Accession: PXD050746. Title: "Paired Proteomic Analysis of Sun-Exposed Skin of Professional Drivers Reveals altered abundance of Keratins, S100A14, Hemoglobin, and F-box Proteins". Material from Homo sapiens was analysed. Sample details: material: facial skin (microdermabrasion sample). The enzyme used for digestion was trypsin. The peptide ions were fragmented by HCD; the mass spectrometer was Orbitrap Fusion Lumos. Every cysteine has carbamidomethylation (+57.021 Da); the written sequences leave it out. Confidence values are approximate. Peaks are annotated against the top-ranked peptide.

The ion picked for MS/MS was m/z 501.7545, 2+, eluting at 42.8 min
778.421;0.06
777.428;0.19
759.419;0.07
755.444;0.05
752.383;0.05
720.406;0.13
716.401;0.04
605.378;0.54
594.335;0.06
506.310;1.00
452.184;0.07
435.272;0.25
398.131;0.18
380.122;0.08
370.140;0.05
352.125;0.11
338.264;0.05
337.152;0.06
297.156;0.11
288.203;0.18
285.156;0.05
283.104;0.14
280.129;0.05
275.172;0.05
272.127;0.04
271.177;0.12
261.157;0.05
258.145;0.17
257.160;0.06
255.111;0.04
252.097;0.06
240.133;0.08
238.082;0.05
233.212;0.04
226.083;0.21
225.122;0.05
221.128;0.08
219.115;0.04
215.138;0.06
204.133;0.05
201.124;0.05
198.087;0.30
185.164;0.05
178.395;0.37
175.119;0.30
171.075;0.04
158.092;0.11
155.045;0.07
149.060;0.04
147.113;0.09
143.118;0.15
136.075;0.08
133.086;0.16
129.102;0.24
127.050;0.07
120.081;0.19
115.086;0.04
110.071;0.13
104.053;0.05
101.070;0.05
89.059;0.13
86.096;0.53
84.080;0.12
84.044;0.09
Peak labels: 86.096 imm L/I | 120.081 imm F | 127.050 a2 | 155.045 b2 | 158.092 y1-NH3 | 175.119 y1 | 198.087 a3 | 219.115 internal AF | 226.083 b3 | 255.111 a4 | 271.177 y2-NH3 | 283.104 b4 | 288.203 y2 | 380.122 b5-H2O | 398.131 b5 | 435.272 y3 | 506.310 y4 | 605.378 y5 | 720.406 y6 | 759.419 y7-H2O | 777.428 y7
What it could be:
* D[Dehydrated]GAGDVAFIR (prob. 85%)
Modifications: dehydration on D1; Theoretical neutral mass: 1001.4930 Da; Error: +1.4 ppm; Bond coverage: 8 of 9; Protein: Lactotransferrin (LTF, P02788); Species: Homo sapiens